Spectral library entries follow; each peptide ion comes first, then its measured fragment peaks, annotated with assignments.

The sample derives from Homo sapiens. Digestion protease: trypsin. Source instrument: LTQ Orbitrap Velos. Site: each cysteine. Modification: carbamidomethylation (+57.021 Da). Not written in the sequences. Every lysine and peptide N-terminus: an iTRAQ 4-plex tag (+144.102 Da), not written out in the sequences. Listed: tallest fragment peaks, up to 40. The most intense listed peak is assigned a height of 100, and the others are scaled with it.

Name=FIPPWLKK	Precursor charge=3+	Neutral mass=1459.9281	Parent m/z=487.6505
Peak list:
110.071 -> 23.4
145.107 -> 15.5
159.092 -> 5.3 W immonium
163.118 -> 6.5
233.165 -> 7.0
264.184 -> 6.1 a1
284.140 -> 3.7 int(PW)
291.216 -> 29.8 y1
292.179 -> 23.8 b1
338.753 -> 4.7 y3(2+)
348.237 -> 7.2
377.547 -> 9.0
379.222 -> 5.4
392.263 -> 5.2
404.299 -> 7.8
405.263 -> 14.3 b2
431.793 -> 12.8 y4(2+)
432.763 -> 7.0
436.776 -> 10.7
444.271 -> 5.4
456.794 -> 5.3
479.318 -> 5.4
479.820 -> 6.6
480.319 -> 66.7 y5(2+)
493.310 -> 6.8
495.308 -> 6.5
501.294 -> 6.3
527.844 -> 8.4
528.346 -> 9.7
528.845 -> 100.0 y6(2+)
563.414 -> 14.0 y2
565.816 -> 4.2
638.338 -> 4.2
642.376 -> 4.9
658.924 -> 4.5
676.498 -> 11.2 y3
815.527 -> 5.0
862.578 -> 6.3 y4
912.581 -> 9.4
959.630 -> 8.6 y5
Confidence: 0.99

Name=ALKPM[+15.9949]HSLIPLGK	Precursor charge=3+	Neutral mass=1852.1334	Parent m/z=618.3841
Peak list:
110.072 -> 20.3 H immonium
120.081 -> 5.3
133.044 -> 4.8
145.109 -> 15.4
145.117 -> 4.6
163.120 -> 34.3
175.120 -> 7.8
183.151 -> 4.6
228.185 -> 7.2
291.217 -> 20.5 y1
348.239 -> 19.4 y2
388.271 -> 6.3
397.236 -> 10.4
397.487 -> 7.4
428.277 -> 10.3
444.305 -> 100.0
444.523 -> 9.8
444.544 -> 9.7
445.799 -> 8.6
459.796 -> 5.9
461.324 -> 10.4 y3
468.235 -> 5.1
477.797 -> 8.1
491.795 -> 7.1 b6(2+)
494.307 -> 13.1
503.312 -> 16.3
521.313 -> 6.4
526.306 -> 17.5 b7-H2O(2+)
535.310 -> 19.2 b7(2+)
542.317 -> 4.5
545.856 -> 5.6
550.850 -> 11.7
558.378 -> 76.2 y4
559.853 -> 13.0
567.303 -> 4.4
577.857 -> 6.6
582.848 -> 11.3 b8-H2O(2+)
591.855 -> 10.0 b8(2+)
601.432 -> 7.1 b3
671.462 -> 7.7 y5
Confidence: 0.98

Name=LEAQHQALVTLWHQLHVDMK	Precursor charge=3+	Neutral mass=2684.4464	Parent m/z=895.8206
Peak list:
110.071 -> 43.4 H immonium
120.081 -> 9.2
145.108 -> 15.1
159.092 -> 10.5 W immonium
163.118 -> 10.7
258.195 -> 7.7 b1
266.126 -> 20.7 int(QH)
291.215 -> 42.4 y1
387.237 -> 12.2 b2
422.257 -> 100.0 y2
426.229 -> 31.0 b6(2+)
429.089 -> 35.0
444.271 -> 8.7
444.508 -> 16.2
458.274 -> 25.7 b3
461.748 -> 61.6 b7(2+)
475.299 -> 8.5
504.290 -> 8.2
518.290 -> 35.5 b8(2+)
537.283 -> 36.2 y3
558.337 -> 8.1 a4
567.822 -> 10.9 b9(2+)
576.313 -> 18.2 y8(2+)
586.332 -> 41.7 b4
609.342 -> 63.1 b10-H2O(2+)
618.345 -> 16.2 b10(2+)
636.352 -> 25.2 y4
695.396 -> 7.9 a5
721.424 -> 8.1
723.387 -> 16.4 b5
773.411 -> 44.8 y5
834.509 -> 10.2
851.448 -> 16.7 b6
886.494 -> 36.5 y6
900.477 -> 9.0
900.991 -> 12.9
922.489 -> 11.0 b7
997.519 -> 9.5 y7-NH3
1014.553 -> 8.3 y7
1151.617 -> 7.7 y8
Confidence: 0.99

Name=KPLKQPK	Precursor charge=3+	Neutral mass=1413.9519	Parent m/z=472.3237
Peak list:
110.071 -> 7.9
145.108 -> 10.2
163.119 -> 30.4
195.160 -> 5.3
228.184 -> 7.0
291.216 -> 12.5 y1
302.189 -> 5.2
360.261 -> 7.5
388.269 -> 53.2 y2
394.768 -> 8.9 y4(2+)
417.308 -> 11.3 b1
436.327 -> 7.1
444.470 -> 6.9
450.326 -> 24.7 b4(2+)
451.306 -> 4.8 y5(2+)
466.529 -> 5.2
466.651 -> 14.2 precursor-NH3(3+)
470.533 -> 11.8
483.343 -> 6.4 int(PLK)
498.318 -> 7.8 y3-H2O
498.834 -> 6.7
499.297 -> 15.5 y3-NH3
499.836 -> 86.8 y6(2+)
514.355 -> 35.9
542.346 -> 5.1
571.888 -> 6.1
579.010 -> 7.8
579.341 -> 13.8
599.291 -> 7.1
611.401 -> 12.0 int(PLKQ)
627.432 -> 7.2
634.935 -> 11.7
635.434 -> 13.5
635.935 -> 100.0
755.541 -> 5.1
788.529 -> 4.4 y4
854.560 -> 14.1
883.599 -> 4.6
998.664 -> 4.9 y6
1126.759 -> 8.6
Confidence: 0.99

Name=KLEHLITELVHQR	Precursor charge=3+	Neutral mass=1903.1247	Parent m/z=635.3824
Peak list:
110.071 -> 34.4 H immonium
120.081 -> 15.6
136.076 -> 7.3
145.107 -> 7.9
149.023 -> 4.6
163.119 -> 23.6
175.119 -> 10.9 y1
214.119 -> 4.7
291.215 -> 9.8
348.237 -> 6.6
370.221 -> 6.0
384.752 -> 53.5
397.748 -> 6.5
398.249 -> 6.6
398.750 -> 100.0 b4(2+)
433.297 -> 7.3
440.236 -> 12.1 y3
441.294 -> 23.6
455.292 -> 42.6 b5(2+)
469.290 -> 8.7
485.294 -> 9.4
497.837 -> 5.4
511.834 -> 10.9 b6(2+)
526.312 -> 16.3
529.311 -> 10.6
539.305 -> 16.2 y4
553.353 -> 13.2 b7-H2O(2+)
617.875 -> 5.3 b8-H2O(2+)
626.879 -> 9.3 b8(2+)
652.390 -> 20.6 y5
659.433 -> 19.9 b3
754.423 -> 12.5
760.424 -> 6.0
768.499 -> 5.8 a4
781.432 -> 14.1 y6
796.492 -> 22.1 b4
805.459 -> 5.5
882.480 -> 38.0 y7
995.563 -> 16.4 y8
1108.648 -> 4.6 y9
Confidence: 0.99